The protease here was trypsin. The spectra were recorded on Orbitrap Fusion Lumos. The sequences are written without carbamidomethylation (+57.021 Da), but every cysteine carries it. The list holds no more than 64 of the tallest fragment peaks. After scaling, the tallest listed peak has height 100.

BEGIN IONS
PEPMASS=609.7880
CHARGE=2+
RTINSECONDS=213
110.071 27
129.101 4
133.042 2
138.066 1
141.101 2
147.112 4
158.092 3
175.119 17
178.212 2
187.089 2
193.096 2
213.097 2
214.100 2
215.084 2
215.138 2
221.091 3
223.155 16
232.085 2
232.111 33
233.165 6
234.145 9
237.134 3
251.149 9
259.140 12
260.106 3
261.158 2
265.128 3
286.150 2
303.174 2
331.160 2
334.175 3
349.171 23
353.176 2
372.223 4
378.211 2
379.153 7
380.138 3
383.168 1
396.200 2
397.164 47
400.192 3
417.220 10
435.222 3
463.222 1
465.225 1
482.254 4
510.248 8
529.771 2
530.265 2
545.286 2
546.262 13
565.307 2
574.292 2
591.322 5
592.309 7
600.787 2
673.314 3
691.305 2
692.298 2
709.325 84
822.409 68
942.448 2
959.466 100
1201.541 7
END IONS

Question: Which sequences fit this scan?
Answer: {"CVHIYENQR": "99%"}

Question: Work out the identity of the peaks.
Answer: 959.466 is y7 | 709.325 is y5 | 822.409 is y6 | 397.164 is b3 | 232.111 is a2 | 110.071 is immonium H | 175.119 is y1 | 223.155 is internal-HI-CO | 546.262 is y4 | 417.220 is y3 | 251.149 is internal-HI | 510.248 is b4 | 379.153 is b3-H2O | 482.254 is a4 | 158.092 is y1-NH3 | 673.314 is b5 | 400.192 is y3-NH3 | 260.106 is b2 | 237.134 is internal-VH | 692.298 is y5-NH3 | 133.042 is a1 | 286.150 is y2-NH3 | 600.787 is parent-H2O++ | 303.174 is y2 | 529.771 is y8++ | 942.448 is y7-NH3

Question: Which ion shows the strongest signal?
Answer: m/z 959.466 corresponds to y7, i.e. the last 7 residues (HIYENQR), charge 1+.

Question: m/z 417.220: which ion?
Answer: The m/z 417.220 peak is y3, meaning the last 3 residues (NQR), charge 1+.

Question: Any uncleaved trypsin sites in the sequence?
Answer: Zero missed sites.

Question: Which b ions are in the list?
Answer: b2, b3, b4 and b5.